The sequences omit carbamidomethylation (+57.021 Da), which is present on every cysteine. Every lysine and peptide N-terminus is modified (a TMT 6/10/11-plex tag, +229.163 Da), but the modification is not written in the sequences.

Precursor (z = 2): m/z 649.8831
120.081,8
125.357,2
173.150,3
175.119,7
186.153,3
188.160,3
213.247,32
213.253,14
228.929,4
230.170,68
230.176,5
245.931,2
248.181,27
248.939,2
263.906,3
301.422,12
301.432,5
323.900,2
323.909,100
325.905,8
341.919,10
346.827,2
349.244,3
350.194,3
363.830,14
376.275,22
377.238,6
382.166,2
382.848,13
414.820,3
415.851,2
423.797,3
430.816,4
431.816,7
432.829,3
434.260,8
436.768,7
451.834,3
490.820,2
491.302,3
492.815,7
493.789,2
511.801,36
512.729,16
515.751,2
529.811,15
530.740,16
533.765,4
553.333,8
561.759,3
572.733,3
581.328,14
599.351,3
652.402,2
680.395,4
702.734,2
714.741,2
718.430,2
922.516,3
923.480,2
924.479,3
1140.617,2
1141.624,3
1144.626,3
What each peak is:
376.28  y1 +K
491.30  y2 +D
718.43  y4 +VQ
922.52  y6 +GF
377.24  b1 +F
434.26  b2 +G
581.33  b3 +F
680.40  b4 +V
923.48  b6 +QD
349.24  a1
553.33  a3
652.40  a4
120.08  immonium F
230.17  tag ion
Match: FGFVQDK [fairly high]
Mods: only the fixed ones
Matched intensity: 26%
Cleavages seen: 6 of 6
Protein's organism: Mus musculus
Neutral mass: 1297.752 Da
Order not shown by the fragments: none

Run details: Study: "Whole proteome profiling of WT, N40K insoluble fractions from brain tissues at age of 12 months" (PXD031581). organism=Mus musculus. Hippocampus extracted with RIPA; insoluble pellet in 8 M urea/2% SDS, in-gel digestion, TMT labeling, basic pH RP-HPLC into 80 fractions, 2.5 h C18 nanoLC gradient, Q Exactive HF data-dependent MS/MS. The sample: run type: fraction series; material: hippocampus; time: 12 months of age; extract: RIPA-insoluble fraction (8 M urea, 2% SDS); tmt mix: wild type and N40K transgenic; fraction: 28. The digesting enzyme was trypsin. Acquisition: HCD on Q Exactive HF.